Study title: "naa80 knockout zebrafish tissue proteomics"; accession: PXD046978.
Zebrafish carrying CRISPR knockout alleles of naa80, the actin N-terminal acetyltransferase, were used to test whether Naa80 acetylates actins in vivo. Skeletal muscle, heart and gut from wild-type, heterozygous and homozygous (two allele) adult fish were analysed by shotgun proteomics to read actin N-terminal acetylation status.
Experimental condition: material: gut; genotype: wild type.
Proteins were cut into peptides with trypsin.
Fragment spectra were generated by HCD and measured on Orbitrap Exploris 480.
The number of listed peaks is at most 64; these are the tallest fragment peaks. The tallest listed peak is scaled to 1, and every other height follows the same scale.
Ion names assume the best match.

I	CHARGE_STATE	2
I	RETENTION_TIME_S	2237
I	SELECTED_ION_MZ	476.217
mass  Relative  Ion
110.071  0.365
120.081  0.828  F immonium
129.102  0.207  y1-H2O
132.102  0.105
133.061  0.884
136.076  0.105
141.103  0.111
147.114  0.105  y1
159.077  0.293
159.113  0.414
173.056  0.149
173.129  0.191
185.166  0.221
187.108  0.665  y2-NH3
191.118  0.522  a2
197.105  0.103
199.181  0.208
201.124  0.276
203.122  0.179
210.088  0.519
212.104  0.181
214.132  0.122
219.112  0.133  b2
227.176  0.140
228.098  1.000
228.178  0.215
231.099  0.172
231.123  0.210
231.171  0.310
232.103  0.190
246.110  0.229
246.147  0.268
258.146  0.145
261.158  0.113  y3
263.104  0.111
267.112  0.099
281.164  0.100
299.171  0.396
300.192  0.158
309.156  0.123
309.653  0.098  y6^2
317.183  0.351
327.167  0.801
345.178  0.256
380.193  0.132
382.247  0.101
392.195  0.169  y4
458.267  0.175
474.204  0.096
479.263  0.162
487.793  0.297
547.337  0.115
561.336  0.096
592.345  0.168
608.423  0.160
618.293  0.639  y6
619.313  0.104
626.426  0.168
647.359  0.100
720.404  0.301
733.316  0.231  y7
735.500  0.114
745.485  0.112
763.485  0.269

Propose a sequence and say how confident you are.
AFDPEMGGK [98%]

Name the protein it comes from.
Heat shock 70 kDa protein 4 (hspa4b, Q7ZUM5), residues 226 to 234.

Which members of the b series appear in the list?
b2.

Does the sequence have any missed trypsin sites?
Zero.